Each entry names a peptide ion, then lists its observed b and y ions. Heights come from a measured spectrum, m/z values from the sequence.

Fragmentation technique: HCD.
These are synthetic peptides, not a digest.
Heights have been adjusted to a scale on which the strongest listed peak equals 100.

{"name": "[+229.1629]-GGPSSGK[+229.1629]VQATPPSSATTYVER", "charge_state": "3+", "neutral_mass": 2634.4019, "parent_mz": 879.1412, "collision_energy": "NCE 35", "mz_values": [175.1190,287.1917,304.1616,344.2131,403.2299,515.3083,528.2979,555.7749,564.8425,566.2933,604.3013,628.8718,664.3903,667.3409,672.3514,714.9142,763.4406,768.3887,839.4258,898.9990,926.4578,934.5175,982.5361,985.0414,1011.0469,1013.4898,1029.6094,1035.5652,1054.5629,1110.5426,1117.0969,1128.6777,1146.6053,1166.6311,1175.1160,1207.5953,1231.1523,1256.7363,1308.6431,1327.7734,1379.6802,1428.8210,1507.7388,1606.8071], "intensity_values": [23.0,6.0,2.0,5.0,1.0,19.0,2.0,3.0,20.0,2.0,35.0,49.0,49.0,3.0,2.0,91.0,3.0,3.0,4.0,2.0,5.0,4.0,2.0,6.0,3.0,8.0,2.0,4.0,3.0,23.0,4.0,2.0,6.0,4.0,5.0,100.0,12.0,4.0,17.0,5.0,12.0,12.0,7.0,4.0], "label": ["y(1)","b(1)","y(2)","b(2)","y(3)","b(7)^2","b(4)","y(10)^2","b(8)^2","y(4)","y(11)^2","b(9)^2","b(10)^2","y(5)","b(6)","b(11)^2","b(12)^2","y(6)","y(7)","b(15)^2","y(8)","b(16)^2","y(16)^2","b(17)^2","y(17)^2","y(9)","b(7)","b(18)^2","y(18)^2","y(10)","b(19)^2","b(8)","y(20)^2","b(20)^2","y(21)^2","y(11)","b(21)^2","b(9)","y(12)","b(10)","y(13)","b(11)","y(14)","y(15)"]}

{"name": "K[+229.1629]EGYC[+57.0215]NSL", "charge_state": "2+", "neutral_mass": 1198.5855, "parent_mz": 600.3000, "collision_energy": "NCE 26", "mz_values": [132.1019,219.1339,333.1768,434.2152,487.3078,491.2367,493.2075,534.7527,544.3292,707.3926,867.4232,981.4661], "intensity_values": [15.0,28.0,18.0,11.0,33.0,14.0,11.0,71.0,17.0,100.0,67.0,23.0], "label": ["y(1)","y(2)","y(3)","b(5)^2","b(2)","b(6)^2","y(4)","b(7)^2","b(3)","b(4)","b(5)","b(6)"]}

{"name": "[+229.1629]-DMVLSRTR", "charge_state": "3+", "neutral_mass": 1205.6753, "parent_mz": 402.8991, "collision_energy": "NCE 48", "mz_values": [175.1190,260.1535,276.1666,316.6956,345.1971,366.2298,431.7500,476.2376,519.2997,575.3060,632.3839,688.3901], "intensity_values": [35.0,2.0,10.0,2.0,100.0,3.0,5.0,39.0,2.0,7.0,2.0,1.0], "label": ["y(1)","y(4)^2","y(2)","y(5)^2","b(1)","y(6)^2","y(7)^2","b(2)","y(4)","b(3)","y(5)","b(4)"]}

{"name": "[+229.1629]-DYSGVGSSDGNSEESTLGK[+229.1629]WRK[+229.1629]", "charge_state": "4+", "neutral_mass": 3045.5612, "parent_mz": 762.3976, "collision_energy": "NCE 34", "mz_values": [345.1971,376.2757,449.6273,478.6379,508.2605,521.6522,532.3768,538.3607,566.8714,593.6770,595.2925,623.4135,631.6913,650.6985,652.3140,673.9373,717.4533,718.4562,751.3824,766.0693,781.9746,808.4039,846.4958,890.0119,895.4359,947.0333,975.5441,982.4679,1033.0576,1097.4949,1132.7355,1154.5164], "intensity_values": [42.0,32.0,1.0,4.0,14.0,3.0,3.0,1.0,7.0,5.0,18.0,7.0,2.0,8.0,100.0,6.0,16.0,8.0,38.0,3.0,14.0,28.0,11.0,11.0,10.0,4.0,9.0,3.0,6.0,6.0,3.0,3.0], "label": ["b(1)","y(1)","y(7)^3","y(8)^3","b(2)","y(9)^3","y(2)","y(4)^2","y(5)^2","y(11)^3","b(3)","y(6)^2","y(12)^3","y(13)^3","b(4)","y(7)^2","y(8)^2","y(3)","b(5)","y(17)^3","y(9)^2","b(6)","y(10)^2","y(11)^2","b(7)","y(12)^2","y(13)^2","b(8)","y(14)^2","b(9)","y(5)","b(10)"]}

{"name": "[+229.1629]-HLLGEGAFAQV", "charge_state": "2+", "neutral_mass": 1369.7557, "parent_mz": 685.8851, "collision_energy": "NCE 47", "mz_values": [118.0863,246.1448,367.2291,390.2343,418.7450,480.3132,593.3973,650.4187,779.4613,836.4828,907.5199,1054.5883], "intensity_values": [5.0,3.0,100.0,12.0,29.0,76.0,41.0,16.0,16.0,32.0,14.0,1.0], "label": ["y(1)","y(2)","b(1)","b(5)^2","b(6)^2","b(2)","b(3)","b(4)","b(5)","b(6)","b(7)","b(8)"]}

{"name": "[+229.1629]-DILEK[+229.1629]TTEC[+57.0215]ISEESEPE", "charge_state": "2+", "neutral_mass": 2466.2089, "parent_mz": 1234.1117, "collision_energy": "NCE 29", "mz_values": [148.0604,245.1132,345.1971,458.2812,571.3653,694.9055,700.4079,774.9208,831.4628,874.9789,939.5002,1004.0215,1047.5375,1057.6658,1112.0587,1158.7135,1160.5852,1259.7611,1388.8037,1548.8344,1661.9185], "intensity_values": [2.0,26.0,5.0,2.0,1.0,3.0,3.0,9.0,11.0,8.0,16.0,35.0,26.0,2.0,100.0,2.0,4.0,2.0,4.0,2.0,3.0], "label": ["y(1)","y(2)","b(1)","b(2)","b(3)","b(8)^2","b(4)","b(9)^2","b(10)^2","b(11)^2","b(12)^2","b(13)^2","b(14)^2","b(5)","b(15)^2","b(6)","b(16)^2","b(7)","b(8)","b(9)","b(10)"]}

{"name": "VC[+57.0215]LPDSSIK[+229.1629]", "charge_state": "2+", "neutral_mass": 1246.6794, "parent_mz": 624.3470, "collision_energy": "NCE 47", "mz_values": [260.1064,376.2757,438.2554,489.3598,576.3918,663.4238,778.4508,875.5035], "intensity_values": [70.0,100.0,3.0,25.0,21.0,37.0,17.0,17.0], "label": ["b(2)","y(1)","y(6)^2","y(2)","y(3)","y(4)","y(5)","y(6)"]}

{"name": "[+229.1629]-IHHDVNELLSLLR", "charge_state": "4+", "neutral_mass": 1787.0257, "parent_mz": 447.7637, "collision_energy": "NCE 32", "mz_values": [175.1190,288.2030,301.2052,309.1897,315.8416,343.2543,358.8558,366.7032,401.2871,416.2374,473.2588,480.3132,488.3191,537.7802,594.3221,601.4032,617.3721,714.4872,732.3990,831.4675], "intensity_values": [10.0,10.0,1.0,3.0,2.0,3.0,1.0,33.0,9.0,18.0,52.0,11.0,62.0,100.0,15.0,36.0,4.0,1.0,5.0,4.0], "label": ["y(1)","y(2)","y(5)^2","b(3)^2","b(6)^3","b(1)","b(7)^3","b(4)^2","y(3)","b(5)^2","b(6)^2","b(2)","y(4)","b(7)^2","b(8)^2","y(5)","b(3)","y(6)","b(4)","b(5)"]}